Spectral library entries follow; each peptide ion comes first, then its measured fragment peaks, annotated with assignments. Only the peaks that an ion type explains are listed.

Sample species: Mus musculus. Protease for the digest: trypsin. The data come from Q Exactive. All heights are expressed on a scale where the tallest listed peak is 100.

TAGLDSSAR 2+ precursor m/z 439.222
(145.097 100) a2
(705.353 78) y7
(173.092 56) b2
(535.247 39) y5
(143.118 24) internal GL-CO
(230.113 23) b3
(420.217 23) y4
(175.119 16) y1
(648.326 15) y6
(212.103 13) b3-H2O
(171.113 11) internal GL
(631.312 4) y6-NH3
(776.387 4) y8
(158.092 3) y1-NH3
(268.123 3) y5^2
Match confidence: firm

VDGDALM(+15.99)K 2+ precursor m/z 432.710
(765.341 100) y7
(187.108 75) a2
(215.103 72) b2
(650.319 65) y6
(701.347 64) y7-CH4SO
(129.102 54) y1-H2O
(586.318 38) y6-CH4SO
(294.149 35) y2
(478.267 23) y4
(147.113 20) y1
(414.271 10) y4-CH4SO
(230.150 9) y2-CH4SO
(747.336 9) y7-H2O
(407.232 8) y3
(104.053 7) immonium M
(130.087 7) y1-NH3
(244.092 7) internal GDA
(359.118 6) internal DGDA
Match confidence: firm

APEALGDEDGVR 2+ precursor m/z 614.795
(747.327 100) y7
(579.275 69) y11^2
(298.140 63) b3
(860.410 59) y8
(931.446 58) y9
(1060.490 43) y10
(169.097 38) b2
(141.102 37) a2
(227.102 35) internal PE
(369.177 31) b4
(331.208 24) y3
(454.267 17) a5
(575.277 15) y5
(175.119 14) y1
(199.108 14) internal PE-CO
(201.088 12) internal EA
(102.055 11) immonium E
(690.301 11) y6
(482.262 9) b5
(411.224 8) internal PEAL
(341.182 7) a4
(171.113 6) internal LG
(446.239 6) y4
(1042.480 6) y10-H2O
(570.269 5) y11-H2O^2
(143.118 4) internal LG-CO
(280.129 4) b3-H2O
(270.145 3) a3
Match confidence: firm

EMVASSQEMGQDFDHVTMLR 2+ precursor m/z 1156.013
(1318.620 100) y11
(756.418 87) y6
(261.090 82) b2
(1449.670 79) y12
(520.291 62) y4
(1578.690 53) y13
(360.159 52) b3
(976.436 51) y17^2
(1018.520 48) y8
(1133.540 44) y9
(175.119 39) y1
(940.916 39) y16^2
(1793.790 37) y15
(342.147 36) b3-H2O
(619.360 32) y5
(233.095 30) a2
(1706.770 29) y14
(1951.850 25) y17
(871.441 22) y7
(845.365 20) y14-NH3^2
(500.217 19) b5-H2O
(1261.590 19) y10
(419.243 18) y3
(431.194 18) b4
(862.361 18) b8
(288.204 17) y2
(413.185 17) b4-H2O
(1689.730 16) y14-NH3
(967.917 8) y17-NH3^2
(518.223 6) b5
(931.906 6) y16-H2O^2
Match confidence: firm

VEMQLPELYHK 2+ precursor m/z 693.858
(786.415 100) y6
(229.118 71) b2
(260.106 43) internal MQ
(201.123 36) a2
(899.499 32) y7
(101.071 25) immonium Q
(104.053 24) immonium M
(284.171 21) y2
(1158.600 19) y9
(136.076 17) immonium Y
(110.072 13) immonium H
(488.217 13) b4
(447.235 12) y3
(640.314 12) internal PELYH
(147.113 11) y1
(371.138 11) internal EMQ-H2O
(389.148 11) internal EMQ
(560.321 9) y4
(1027.560 9) y8
(129.103 8) y1-H2O
(340.188 8) internal LPE
(360.159 8) b3
(266.162 7) y2-H2O
(373.191 7) internal MQL
(768.400 7) y6-H2O
(502.234 6) internal EMQL
Match confidence: firm